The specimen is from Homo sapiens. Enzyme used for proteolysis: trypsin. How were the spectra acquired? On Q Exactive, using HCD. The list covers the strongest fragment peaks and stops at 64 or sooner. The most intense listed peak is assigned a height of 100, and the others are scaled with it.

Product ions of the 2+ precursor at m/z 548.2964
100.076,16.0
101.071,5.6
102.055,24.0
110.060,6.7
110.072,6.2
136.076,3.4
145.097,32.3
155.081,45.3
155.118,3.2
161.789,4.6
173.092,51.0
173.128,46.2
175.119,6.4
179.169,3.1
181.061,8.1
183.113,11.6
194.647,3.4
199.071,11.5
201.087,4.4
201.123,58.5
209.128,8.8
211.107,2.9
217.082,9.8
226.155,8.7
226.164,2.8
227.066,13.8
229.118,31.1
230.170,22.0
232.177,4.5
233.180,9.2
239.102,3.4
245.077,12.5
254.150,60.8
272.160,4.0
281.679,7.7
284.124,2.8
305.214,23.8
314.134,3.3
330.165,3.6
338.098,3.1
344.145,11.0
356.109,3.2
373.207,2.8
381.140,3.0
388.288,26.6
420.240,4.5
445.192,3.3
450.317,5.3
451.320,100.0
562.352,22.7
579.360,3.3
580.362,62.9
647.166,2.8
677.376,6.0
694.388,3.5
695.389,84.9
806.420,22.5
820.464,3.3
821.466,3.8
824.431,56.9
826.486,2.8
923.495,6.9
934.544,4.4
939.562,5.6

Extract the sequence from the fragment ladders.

With a charge of 2+, the precursor at m/z 548.2964 amounts to 1094.578 Da as a neutral molecule.

In the y series, reading runs from the C-terminus and begins at water plus a proton (19.018):
y1 451.320: +432.302 = K(+304.21)
y2 580.362: +129.042 = E
y3 695.389: +115.027 = D
y4 824.431: +129.042 = E
y5 923.495: +99.064 = V
Final y -> MH+: 172.09 = a gap (could be A + T, in either order)

From a start of one proton (1.007), the b ions read from the N-terminal end:
b2 173.092: +172.085 = a gap (could be A + T, in either order)
b3 272.160: +99.068 = V

Putting the steps together: [172.085 Da]VEDEK[TMTpro]. This is not a full sequence.

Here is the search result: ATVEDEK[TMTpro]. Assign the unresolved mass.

AT accounts for the 172.085 gap (calc. 172.085).
The peptide's calculated mass is 1094.578 Da.

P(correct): 0.99
Annotated peaks:
- 451.320: y1
- 580.362: y2
- 695.389: y3
- 824.431: y4
- 923.495: y5
- 173.092: b2
- 272.160: b3
- 562.352: y2-H2O
- 677.376: y3-H2O
- 806.420: y4-H2O
- 155.081: b2-H2O
- 254.150: b3-H2O
- 145.097: a2
- 173.128: int(TV-CO)
- 183.113: int(TV-H2O)
- 201.123: int(TV)
- 211.107: int(VE-H2O)
- 217.082: int(ED-CO)
- 227.066: int(ED-H2O)
- 229.118: int(VE)
- 245.077: int(ED)
- 330.165: int(TVE)
- 344.145: int(VED)
- 445.192: int(TVED)
- 102.055: E immonium
- 305.214: intact tag